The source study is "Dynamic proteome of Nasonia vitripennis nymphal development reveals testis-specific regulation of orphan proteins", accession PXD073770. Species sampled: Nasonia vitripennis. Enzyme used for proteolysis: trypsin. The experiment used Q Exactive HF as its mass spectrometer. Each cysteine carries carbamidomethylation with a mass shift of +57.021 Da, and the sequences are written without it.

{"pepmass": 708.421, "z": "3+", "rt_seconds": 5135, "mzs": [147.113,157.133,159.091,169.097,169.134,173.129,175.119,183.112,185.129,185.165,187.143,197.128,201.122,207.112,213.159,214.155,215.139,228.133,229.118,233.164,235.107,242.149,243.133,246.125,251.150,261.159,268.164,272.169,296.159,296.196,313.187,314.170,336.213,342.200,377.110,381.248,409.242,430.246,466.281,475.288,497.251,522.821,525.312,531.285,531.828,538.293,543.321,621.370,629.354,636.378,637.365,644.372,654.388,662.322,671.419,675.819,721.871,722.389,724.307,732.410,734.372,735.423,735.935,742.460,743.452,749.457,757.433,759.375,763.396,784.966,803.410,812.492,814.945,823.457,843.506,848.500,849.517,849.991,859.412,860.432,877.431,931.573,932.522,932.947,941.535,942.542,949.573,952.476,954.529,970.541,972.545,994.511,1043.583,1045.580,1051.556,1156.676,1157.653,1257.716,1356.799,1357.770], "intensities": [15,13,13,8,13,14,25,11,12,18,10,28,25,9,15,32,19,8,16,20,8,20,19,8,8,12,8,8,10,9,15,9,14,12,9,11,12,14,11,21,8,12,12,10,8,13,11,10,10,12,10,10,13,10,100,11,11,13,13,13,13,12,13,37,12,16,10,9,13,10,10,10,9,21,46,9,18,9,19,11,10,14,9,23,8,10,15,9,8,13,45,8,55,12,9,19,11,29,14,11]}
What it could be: {"QLALEVIVTLAETAPATVRK": "99%"}
Modifications: none
From protein: TOG domain-containing protein (100114314, A0A7M7G908)
Protein's organism: Nasonia vitripennis
Residues whose order the peaks leave open: Q1-L2, L4-E5, P15-R19
Annotation:
m/z 671.419: y6+
m/z 1043.583: y10+
m/z 843.506: y8+
m/z 972.545: y9+
m/z 742.460: y7+
m/z 214.155: a2+
m/z 1257.716: y12+
m/z 242.149: b2+
m/z 1156.676: y11+
m/z 849.517: b8-NH3+
m/z 749.457: b7-H2O+
m/z 313.187: b3+
m/z 147.113: y1+
m/z 949.573: b9-H2O+
m/z 1356.799: y13+
m/z 336.213: y6++
m/z 654.388: b6+
m/z 538.293: b5-NH3+
m/z 636.378: b6-H2O+
m/z 525.312: internal PATVR
m/z 409.242: b4-NH3+
m/z 342.200: internal LEV
m/z 629.354: y12++
m/z 296.159: b3-NH3+
m/z 784.966: y15++
m/z 314.170: internal ALE
m/z 954.529: y9-H2O+